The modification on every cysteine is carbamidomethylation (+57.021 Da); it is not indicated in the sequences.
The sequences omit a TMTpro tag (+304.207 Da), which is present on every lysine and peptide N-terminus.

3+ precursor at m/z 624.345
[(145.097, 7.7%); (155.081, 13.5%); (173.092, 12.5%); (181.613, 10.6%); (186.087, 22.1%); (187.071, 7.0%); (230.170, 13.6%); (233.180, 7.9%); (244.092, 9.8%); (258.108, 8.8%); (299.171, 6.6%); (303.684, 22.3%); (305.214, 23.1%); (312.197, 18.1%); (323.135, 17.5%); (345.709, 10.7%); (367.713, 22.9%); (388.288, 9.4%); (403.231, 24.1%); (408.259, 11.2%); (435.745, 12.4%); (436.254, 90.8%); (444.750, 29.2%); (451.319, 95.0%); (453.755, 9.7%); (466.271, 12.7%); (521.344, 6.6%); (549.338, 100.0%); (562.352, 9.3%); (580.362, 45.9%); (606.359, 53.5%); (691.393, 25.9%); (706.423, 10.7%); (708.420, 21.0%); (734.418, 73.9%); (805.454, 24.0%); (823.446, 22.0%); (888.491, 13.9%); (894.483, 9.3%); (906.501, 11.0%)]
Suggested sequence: MIGQATAADQEK (0.99)
PTMs: only the fixed ones
Formula: C67[13C]14H137N17[15N]4O26S
Explained intensity: 78%
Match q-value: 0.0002
From protein: Protein AF1q (MLLT11, Q13015)
Organism: Homo sapiens
Observed mass: 1870.013 Da
What each peak is:
- b2, 549.34
- y1, 451.32
- b1, 436.25
- b4, 734.42
- b3, 606.36
- y2, 580.36
- y3-NH3, 691.39
- b5, 805.45
- whole tag, 305.21
- GQ internal, 186.09
- y4, 823.45
- y3, 708.42
- b6-H2O, 888.49
- AT-H2O internal, 155.08
- AT internal, 173.09
- a1, 408.26
- b6, 906.50
- y3-H2O++, 345.71
- a4, 706.42
- DQ internal, 244.09
- y2-H2O, 562.35
- y5, 894.48
- QE internal, 258.11
- AT-CO internal, 145.10
- AD internal, 187.07
- IGQ internal, 299.17
- a2, 521.34

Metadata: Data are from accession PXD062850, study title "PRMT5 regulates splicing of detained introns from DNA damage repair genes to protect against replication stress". Taxon: Homo sapiens. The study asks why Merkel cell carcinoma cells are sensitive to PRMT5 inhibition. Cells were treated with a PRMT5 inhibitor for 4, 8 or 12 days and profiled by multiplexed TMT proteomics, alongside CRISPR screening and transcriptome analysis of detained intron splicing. Urea lysis, reduction and alkylation, chloroform-methanol precipitation, LysC/trypsin digestion, TMT labelling, basic pH reversed-phase fractionation (96 concatenated to 24, 12 analysed), LC-MS/MS on Orbitrap Eclipse. The sample: material: Merkel cell carcinoma cells. Enzyme: trypsin. Note that the data were acquired on Orbitrap Eclipse with HCD fragmentation.